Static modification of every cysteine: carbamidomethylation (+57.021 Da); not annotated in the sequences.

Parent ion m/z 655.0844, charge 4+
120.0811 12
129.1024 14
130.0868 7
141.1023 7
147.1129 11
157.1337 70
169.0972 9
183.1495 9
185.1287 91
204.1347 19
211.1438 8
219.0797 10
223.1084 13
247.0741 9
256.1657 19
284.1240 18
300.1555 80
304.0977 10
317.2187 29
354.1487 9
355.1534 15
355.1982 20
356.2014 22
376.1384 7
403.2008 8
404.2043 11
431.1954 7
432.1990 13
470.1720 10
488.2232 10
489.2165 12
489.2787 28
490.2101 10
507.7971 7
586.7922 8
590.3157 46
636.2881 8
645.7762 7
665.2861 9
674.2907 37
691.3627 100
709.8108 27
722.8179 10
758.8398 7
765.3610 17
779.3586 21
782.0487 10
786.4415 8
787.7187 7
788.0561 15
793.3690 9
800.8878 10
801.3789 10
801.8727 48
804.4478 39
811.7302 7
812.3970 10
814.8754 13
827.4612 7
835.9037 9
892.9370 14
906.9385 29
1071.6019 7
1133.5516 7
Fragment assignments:
147.1129  y1
204.1347  y2
317.2187  y3
590.3157  y6
691.3627  y7
804.4478  y8
507.7971  y10^2+
1071.6019  y11
787.7187  y23^3+
185.1287  b2
256.1657  b3
801.8727  b16^2+
906.9385  b18^2+
129.1024  y1-H2O
130.0868  y1-NH3
786.4415  y8-H2O
157.1337  a2
141.1023  internal-AP-CO
169.0972  internal-AP
183.1495  internal-PL-CO
211.1438  internal-PL
284.1240  internal-PAD
300.1555  internal-ADL
431.1954  internal-ADLM
788.0561  y23^3+ M+1
Possible identities: {"ALAPADLMEHHSGSQGPLLTTGDLGK at M+1": "90%"}
Modifications: none; Formula: C112H182N32O38S; Bond coverage: 10 of 25; Protein's organism: Homo sapiens; Residues whose order the peaks leave open: A1-L2, P4-Q15, P17-L18, T21-D23

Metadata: The biological source of the sample is Homo sapiens. Digested with trypsin. Fragmentation was carried out by HCD.